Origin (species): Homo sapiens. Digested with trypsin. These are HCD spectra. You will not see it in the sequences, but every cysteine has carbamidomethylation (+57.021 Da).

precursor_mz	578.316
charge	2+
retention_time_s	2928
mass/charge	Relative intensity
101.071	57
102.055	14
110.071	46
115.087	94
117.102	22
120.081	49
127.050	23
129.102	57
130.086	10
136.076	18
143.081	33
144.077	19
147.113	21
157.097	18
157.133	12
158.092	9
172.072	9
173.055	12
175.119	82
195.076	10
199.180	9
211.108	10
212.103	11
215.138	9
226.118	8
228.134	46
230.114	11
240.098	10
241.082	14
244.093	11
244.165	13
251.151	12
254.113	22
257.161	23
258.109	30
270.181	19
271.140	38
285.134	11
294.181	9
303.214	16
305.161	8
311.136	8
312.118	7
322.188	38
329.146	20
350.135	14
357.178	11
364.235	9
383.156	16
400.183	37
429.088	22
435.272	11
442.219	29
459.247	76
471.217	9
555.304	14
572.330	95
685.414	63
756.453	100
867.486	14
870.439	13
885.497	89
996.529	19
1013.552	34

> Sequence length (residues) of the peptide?
It has 9 residues.

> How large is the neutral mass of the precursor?
The m/z less the proton mass (1.00728), all multiplied by 2, is 1154.617 Da.

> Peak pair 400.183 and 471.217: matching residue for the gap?
Measured gap 71.034 versus residue mass 71.037: a match to alanine (A).

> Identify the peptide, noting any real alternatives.
1. [+43.0058]-VQEAIIHFR | 99%

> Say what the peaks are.
101.071 imm Q, 102.055 imm E, 110.071 imm H, 115.087 a1, 120.081 imm F, 143.081 b1, 158.092 y1-NH3, 175.119 y1, 230.114 int(QE-CO), 240.098 int(QE-H2O), 251.151 int(IH), 254.113 b2-NH3, 258.109 int(QE), 271.140 b2, 285.134 int(HF), 305.161 y2-NH3, 311.136 int(QEA-H2O), 322.188 y2, 329.146 int(QEA), 364.235 int(IIH), 383.156 b3-NH3, 400.183 b3, 435.272 int(AIIH), 442.219 y3-NH3, 459.247 y3, 471.217 b4, 555.304 y4-NH3, 572.330 y4, 685.414 y5, 756.453 y6, 867.486 y7-H2O, 885.497 y7, 996.529 y8-NH3, 1013.552 y8

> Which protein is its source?
Anaphase-promoting complex subunit 7 (ANAPC7, Q9UJX3), residues 355 to 363.

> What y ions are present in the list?
y1, y2, y3, y4, y5, y6, y7 and y8.

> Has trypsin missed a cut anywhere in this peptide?
Missed sites: 0.

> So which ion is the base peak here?
m/z 756.453 corresponds to y6, i.e. the last 6 residues (AIIHFR), charge 1+.